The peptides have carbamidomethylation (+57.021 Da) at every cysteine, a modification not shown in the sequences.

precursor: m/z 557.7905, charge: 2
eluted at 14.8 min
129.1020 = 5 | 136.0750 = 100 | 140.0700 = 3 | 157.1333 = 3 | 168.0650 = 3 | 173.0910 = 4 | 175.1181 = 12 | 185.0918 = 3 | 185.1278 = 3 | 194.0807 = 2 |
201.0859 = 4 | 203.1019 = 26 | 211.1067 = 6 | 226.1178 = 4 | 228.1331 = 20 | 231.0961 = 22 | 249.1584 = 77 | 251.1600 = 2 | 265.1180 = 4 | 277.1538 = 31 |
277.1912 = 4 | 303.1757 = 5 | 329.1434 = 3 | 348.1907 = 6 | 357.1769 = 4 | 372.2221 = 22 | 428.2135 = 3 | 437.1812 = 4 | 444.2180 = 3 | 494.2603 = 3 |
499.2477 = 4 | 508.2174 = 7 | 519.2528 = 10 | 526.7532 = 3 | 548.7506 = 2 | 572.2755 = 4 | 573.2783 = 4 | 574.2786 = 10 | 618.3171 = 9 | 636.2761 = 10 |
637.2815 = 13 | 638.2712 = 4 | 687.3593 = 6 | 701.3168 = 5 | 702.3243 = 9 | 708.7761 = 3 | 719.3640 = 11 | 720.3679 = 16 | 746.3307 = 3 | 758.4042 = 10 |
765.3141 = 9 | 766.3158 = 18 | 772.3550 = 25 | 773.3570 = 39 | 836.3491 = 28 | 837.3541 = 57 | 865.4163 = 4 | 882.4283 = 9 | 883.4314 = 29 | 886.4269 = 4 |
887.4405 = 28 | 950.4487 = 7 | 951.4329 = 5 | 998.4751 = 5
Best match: VQEAISDPQK
Probability correct: 0.99
Elemental formula: C47H79N13O18
Calculated monoisotopic mass: 1113.5666 Da
Precursor mass error: -0.1 ppm
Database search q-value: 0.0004
From protein: U4/U6 small nuclear ribonucleoprotein Prp3 (prp-3, Q21486)
Measured neutral mass: 1113.566 Da
Residues the ladder does not order: V1-Q2, S6-D7, P8-K10
Fragment annotation: {"129.1020": "y1-H2O", "211.1067": "b2-NH3", "228.1331": "b2", "357.1769": "b3", "372.2221": "y3", "428.2135": "b4", "444.2180": "y8(2+)", "499.2477": "y9-H2O(2+)", "574.2786": "y5", "687.3593": "y6", "758.4042": "y7", "887.4405": "y8", "950.4487": "b9-H2O", "951.4329": "b9-NH3", "998.4751": "y9-NH3"}

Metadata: The sample analysed here came from Caenorhabditis elegans. Sample conditions: material: embryos; treatment: heat stress (26 °C); extract: GFP-Trap immunoprecipitation. The proteins were cleaved with trypsin. Measured on Orbitrap Exploris 480 (HCD).